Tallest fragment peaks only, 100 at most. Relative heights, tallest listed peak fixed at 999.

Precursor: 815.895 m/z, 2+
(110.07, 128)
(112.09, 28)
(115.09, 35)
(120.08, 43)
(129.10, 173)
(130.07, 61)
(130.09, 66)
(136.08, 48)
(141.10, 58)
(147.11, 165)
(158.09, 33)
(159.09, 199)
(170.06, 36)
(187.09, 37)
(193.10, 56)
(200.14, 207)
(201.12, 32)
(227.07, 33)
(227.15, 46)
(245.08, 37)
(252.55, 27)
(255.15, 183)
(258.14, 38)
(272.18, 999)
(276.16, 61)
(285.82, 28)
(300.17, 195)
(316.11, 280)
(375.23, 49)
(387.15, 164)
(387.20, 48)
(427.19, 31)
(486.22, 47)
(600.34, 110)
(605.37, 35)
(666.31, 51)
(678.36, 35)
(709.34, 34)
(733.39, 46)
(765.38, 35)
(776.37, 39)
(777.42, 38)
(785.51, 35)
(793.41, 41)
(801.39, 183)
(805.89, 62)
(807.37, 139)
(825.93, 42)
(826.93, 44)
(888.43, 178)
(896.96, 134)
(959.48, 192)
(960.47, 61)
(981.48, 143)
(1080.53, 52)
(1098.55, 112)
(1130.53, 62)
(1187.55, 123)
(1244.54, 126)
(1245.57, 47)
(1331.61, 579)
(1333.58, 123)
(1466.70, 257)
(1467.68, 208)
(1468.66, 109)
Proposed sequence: WISGGGGGASPEEAVEK, probability 99%
Modifications: none | Molecular formula: C70H107N19O26 | Calculated monoisotopic mass: 1629.7635 Da | Share of listed intensity explained: 49% | Bonds covered: 10 of 16 | From protein: Ubiquitin carboxyl-terminal hydrolase 51 (USP51, Q70EK9) | Location: 17-33
Fragment annotation: 147.11 (y1) | 276.16 (y2) | 375.23 (y3) | 801.39 (y7) | 888.43 (y8) | 959.48 (y9) | 1130.53 (y12) | 1187.55 (y13) | 1331.61 (y15) | 666.31 (y15 2+) | 300.17 (b2) | 387.20 (b3) | 129.10 (y1-H2O) | 130.09 (y1-NH3) | 258.14 (y2-H2O) | 272.18 (a2) | 807.37 (parent-NH3 2+) | 201.12 (internal IS) | 159.09 (imm W)

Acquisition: Species: Homo sapiens. Sample conditions: material: cell line; strain: TOV112DR. Peptides were produced with trypsin as the protease. For these spectra the fragmentation method was HCD.